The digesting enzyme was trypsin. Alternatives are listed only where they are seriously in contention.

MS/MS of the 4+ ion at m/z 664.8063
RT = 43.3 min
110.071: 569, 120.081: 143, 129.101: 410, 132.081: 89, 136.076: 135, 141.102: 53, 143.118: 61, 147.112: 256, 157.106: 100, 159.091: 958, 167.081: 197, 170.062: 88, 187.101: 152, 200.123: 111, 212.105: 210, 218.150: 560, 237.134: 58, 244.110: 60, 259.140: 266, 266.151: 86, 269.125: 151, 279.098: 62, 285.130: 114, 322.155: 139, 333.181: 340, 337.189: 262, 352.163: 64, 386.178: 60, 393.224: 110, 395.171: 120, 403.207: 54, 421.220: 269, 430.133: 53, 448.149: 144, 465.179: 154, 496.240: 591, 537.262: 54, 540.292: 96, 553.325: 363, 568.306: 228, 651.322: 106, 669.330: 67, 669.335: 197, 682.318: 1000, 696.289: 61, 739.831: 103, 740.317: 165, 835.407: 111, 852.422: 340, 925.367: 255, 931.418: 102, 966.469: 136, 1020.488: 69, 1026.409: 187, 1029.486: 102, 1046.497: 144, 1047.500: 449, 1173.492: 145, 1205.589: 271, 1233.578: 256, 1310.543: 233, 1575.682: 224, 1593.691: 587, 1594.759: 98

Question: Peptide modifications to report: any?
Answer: No.

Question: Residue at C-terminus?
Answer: Lysine, K.

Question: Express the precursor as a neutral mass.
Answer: 2655.196 Da; that is (m/z − 1.00728) times 4.

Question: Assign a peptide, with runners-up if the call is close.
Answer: PSVHFTPSHGWMNDPNGLWYDAK [very strong, 99%]

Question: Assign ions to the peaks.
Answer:
* 682.318 = y5
* 159.091 = Imm-W
* 496.240 = y4
* 1593.691 = b14
* 110.071 = Imm-H
* 218.150 = y2
* 1047.500 = b10
* 129.101 = y1-H2O
* 852.422 = y7
* 1205.589 = a11
* 421.220 = b4
* 1233.578 = b11
* 147.112 = y1
* 1575.682 = b14-H2O
* 212.105 = internal PN
* 669.335 = b6
* 167.081 = b2-H2O
* 465.179 = internal WYD
* 269.125 = internal PNG
* 1046.497 = y9-NH3
* 120.081 = Imm-F
* 966.469 = y8
* 136.076 = Imm-Y
* 835.407 = b8-H2O
* 393.224 = a4
* 651.322 = b6-H2O
* 739.831 = b13++
* 1029.486 = b10-H2O
* 266.151 = b3-H2O
* 279.098 = internal YD
* 696.289 = internal PSHGWM
* 244.110 = internal GW
* 237.134 = internal VH
* 403.207 = b4-H2O

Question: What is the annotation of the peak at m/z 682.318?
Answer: Assignment for m/z 682.318: y5, i.e. the last 5 residues (WYDAK), charge 1+.

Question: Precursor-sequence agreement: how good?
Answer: The calculated value is m/z 664.8064, and the resulting error is -0.1 ppm.

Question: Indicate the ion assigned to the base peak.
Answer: The annotation at m/z 682.318 is y5, which stands for the last 5 residues (WYDAK), charge 1+.